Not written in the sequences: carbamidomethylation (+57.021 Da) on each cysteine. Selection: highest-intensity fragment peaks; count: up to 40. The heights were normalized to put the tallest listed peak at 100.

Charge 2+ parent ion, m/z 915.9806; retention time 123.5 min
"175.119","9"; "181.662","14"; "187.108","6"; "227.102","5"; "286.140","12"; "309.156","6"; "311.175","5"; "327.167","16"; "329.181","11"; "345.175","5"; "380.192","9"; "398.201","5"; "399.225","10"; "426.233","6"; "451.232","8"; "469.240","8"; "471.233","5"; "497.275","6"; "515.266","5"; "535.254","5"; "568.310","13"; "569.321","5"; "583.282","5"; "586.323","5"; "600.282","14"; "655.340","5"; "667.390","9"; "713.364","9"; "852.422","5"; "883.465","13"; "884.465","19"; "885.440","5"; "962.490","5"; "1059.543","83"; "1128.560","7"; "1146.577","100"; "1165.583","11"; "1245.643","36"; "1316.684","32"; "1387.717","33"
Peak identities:
y1+ +R: 175.119
y10+: 962.490
y11+ +P: 1059.543
y12+ +S: 1146.577
y13+ +V: 1245.643
y14+ +A: 1316.684
y15+ +A: 1387.717
b4+: 345.175
b7+ +VAA: 586.323
y12-H2O+: 1128.560
b4-H2O+: 327.167
b5-H2O+: 426.233
b6-H2O+: 497.275
b7-H2O+: 568.310
internal VS: 187.108
internal SVAA: 329.181
Top hit: TGVSVAAVSPGGVTLSSGER - strong, 90%
Modifications: none
Chemical formula: C76H131N23O29
Theoretical neutral mass: 1829.9483 Da
Precursor error: -0.9 ppm
Bond coverage: 8 of 19
Organism: Mycobacterium tuberculosis
Residues the ladder does not order: T1-S4, G11-E19

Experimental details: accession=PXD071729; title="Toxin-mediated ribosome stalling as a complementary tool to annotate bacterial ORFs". Derived from Mycobacterium tuberculosis H37Rv. The peptides result from digestion with trypsin. Instrument used: Orbitrap Eclipse.